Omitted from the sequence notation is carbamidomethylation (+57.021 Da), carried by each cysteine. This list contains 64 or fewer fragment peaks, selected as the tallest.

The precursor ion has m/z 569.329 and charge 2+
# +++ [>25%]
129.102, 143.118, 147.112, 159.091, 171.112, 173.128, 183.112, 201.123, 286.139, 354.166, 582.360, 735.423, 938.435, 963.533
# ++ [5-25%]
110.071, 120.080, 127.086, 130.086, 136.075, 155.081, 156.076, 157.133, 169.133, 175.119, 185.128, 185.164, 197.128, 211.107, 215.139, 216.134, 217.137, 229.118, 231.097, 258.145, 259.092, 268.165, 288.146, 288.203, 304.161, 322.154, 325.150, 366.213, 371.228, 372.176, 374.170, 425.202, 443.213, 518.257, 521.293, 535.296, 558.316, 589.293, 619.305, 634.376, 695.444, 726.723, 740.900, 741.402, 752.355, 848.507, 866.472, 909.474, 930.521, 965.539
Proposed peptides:
* EELAIPPQIK | 0.99
Modifications: none; Molecular formula: C52H88N12O16; Calculated mass: 1136.6441 Da; Intensity explained: 21%; Bond coverage: 5 of 9; Species: Escherichia coli
Annotation: y1-H2O = 129.102 | y1-NH3 = 130.086 | y1 = 147.112 | a2 = 231.097 | b2 = 259.092 | b3-H2O = 354.166 | y3-NH3 = 371.228 | b3 = 372.176 | b4-H2O = 425.202 | b4 = 443.213 | y5 = 582.360 | y6 = 695.444

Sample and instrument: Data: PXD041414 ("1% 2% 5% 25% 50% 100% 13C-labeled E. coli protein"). The sample originates from Escherichia coli. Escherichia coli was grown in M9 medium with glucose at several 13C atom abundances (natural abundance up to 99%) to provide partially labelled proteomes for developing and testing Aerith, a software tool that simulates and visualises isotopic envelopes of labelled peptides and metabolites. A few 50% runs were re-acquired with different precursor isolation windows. Experimental condition: material: cells; medium: M9 minimal medium with glucose; extract: TCA-acetone protein extract, FASP tryptic digest; treatment: 13C-glucose labelling; dose: 5% 13C atom abundance. The proteins were cleaved with trypsin. Instrument: Orbitrap Fusion (fragmentation by HCD).